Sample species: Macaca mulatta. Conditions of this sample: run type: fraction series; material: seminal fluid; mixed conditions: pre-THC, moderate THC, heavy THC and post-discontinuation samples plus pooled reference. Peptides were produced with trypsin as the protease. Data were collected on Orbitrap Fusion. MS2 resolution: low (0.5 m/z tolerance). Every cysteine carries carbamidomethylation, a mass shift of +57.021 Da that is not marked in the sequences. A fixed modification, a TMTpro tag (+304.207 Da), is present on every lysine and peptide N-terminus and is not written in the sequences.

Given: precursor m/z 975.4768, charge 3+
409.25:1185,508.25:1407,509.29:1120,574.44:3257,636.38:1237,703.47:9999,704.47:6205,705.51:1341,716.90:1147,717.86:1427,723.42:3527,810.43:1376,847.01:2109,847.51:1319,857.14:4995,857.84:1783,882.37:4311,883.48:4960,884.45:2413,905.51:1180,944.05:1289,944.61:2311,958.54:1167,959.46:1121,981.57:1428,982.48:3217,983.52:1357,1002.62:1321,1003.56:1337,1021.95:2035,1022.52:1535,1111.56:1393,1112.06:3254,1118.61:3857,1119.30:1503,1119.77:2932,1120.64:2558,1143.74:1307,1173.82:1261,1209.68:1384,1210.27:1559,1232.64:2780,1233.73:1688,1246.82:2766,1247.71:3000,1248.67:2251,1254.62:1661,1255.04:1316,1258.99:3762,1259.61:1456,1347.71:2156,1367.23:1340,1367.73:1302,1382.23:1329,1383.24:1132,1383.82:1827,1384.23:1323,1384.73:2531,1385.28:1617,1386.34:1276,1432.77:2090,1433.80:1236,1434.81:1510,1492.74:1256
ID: LGVEPSDDDCVSVQ[Deamidated]HVCTIVSFR - 70%
Assignments:
409.25	y(3)
508.25	y(4)
882.37	y(7)
981.57	y(8)
1118.61	y(9)
1247.71	y(10)
847.01	y(14)++
1111.56	y(19)++
574.44	b(3)
703.47	b(4)
1002.62	b(7)
1232.64	b(9)
1021.95	b(16)++
1258.99	b(20)++
1143.74	b(18)-H2O++
1233.73	b(9) M+1
1248.67	y(10) M+1